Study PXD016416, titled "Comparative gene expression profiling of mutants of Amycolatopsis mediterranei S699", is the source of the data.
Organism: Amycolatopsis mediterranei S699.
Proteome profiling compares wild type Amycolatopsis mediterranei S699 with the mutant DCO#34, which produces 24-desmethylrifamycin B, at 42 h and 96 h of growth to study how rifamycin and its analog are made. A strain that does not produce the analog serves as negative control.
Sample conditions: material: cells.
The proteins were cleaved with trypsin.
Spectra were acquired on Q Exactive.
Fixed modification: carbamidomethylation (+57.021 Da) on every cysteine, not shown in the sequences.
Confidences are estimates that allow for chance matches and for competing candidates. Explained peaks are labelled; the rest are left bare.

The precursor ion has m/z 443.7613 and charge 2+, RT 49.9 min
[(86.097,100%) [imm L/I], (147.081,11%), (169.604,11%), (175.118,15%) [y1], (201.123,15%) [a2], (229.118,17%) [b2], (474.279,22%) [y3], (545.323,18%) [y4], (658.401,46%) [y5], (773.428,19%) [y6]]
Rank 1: LDLAWLR (high, 95%); alternatively DLLAWLR (very low, 5%)
Error: +0.9 ppm; Matched intensity: 92%; Protein: Aminoglycoside phosphotransferase (RAM_36830, A0A9R0P418); Residues the ladder does not order: W5-L6